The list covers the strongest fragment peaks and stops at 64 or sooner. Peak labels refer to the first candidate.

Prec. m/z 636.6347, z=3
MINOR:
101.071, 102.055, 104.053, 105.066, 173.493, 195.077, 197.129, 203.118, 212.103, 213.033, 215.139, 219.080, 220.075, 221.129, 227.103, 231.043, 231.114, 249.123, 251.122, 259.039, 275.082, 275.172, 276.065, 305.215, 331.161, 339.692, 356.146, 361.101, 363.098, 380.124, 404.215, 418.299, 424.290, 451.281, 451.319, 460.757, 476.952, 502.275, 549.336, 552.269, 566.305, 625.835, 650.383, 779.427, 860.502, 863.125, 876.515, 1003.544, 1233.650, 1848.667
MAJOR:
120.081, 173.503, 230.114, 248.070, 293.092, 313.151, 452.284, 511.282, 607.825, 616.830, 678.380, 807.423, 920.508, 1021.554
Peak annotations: y2 293.092, y3 380.124, b1 452.284, b2 549.336, b3 678.380, b4 807.423, b5 920.508, b6 1021.554, y2-H2O 275.082, y2-NH3 276.065, y3-NH3 363.098, b6-H2O 1003.544, a1 424.290, a3 650.383, a4 779.427, internal-LT-H2O 197.129, internal-TQ-H2O 212.103, internal-LT 215.139, internal-MS 219.080, internal-SC[+57.0215]-CO 220.075, internal-TF-CO 221.129, internal-PE 227.103, internal-TQ 230.114, internal-TF-H2O 231.114, internal-SC[+57.0215] 248.070, internal-TF 249.123, internal-TQT-H2O 313.151, internal-TQT 331.161, internal-PEE 356.146, Imm-Q 101.071, Imm-E 102.055, Imm-M 104.053, Imm-F 120.081, intact tag 305.215
Likeliest peptide: [+304.2071]-FPEELTQTFMSC[+57.0215]N [very high]
PTMs: a TMTpro tag on the N-terminus and carbamidomethylation on C12 | Formula: C77[13C]7H127N17[15N]2O27S2 | Theoretical neutral mass: 1906.8766 Da | Mass error: +3.0 ppm | Share of listed intensity explained: 71% | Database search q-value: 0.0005 | Source protein: Elongation factor 1-gamma (Eef1g, Q9D8N0) | Protein positions: 328-340

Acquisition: Biological source: Mus musculus. The study tests whether the microbial metabolite imidazole propionate (ImP) drives atherosclerosis through the imidazoline-1 receptor in myeloid cells. Mouse bone marrow-derived macrophages and embryonic fibroblasts were treated in vitro with or without ImP (10 µM), with or without the receptor antagonist AGN192403, for 3 h, then analysed by proteomics and phosphoproteomics. Digestion enzyme: trypsin. Spectra from Orbitrap Fusion, fragmentation method HCD.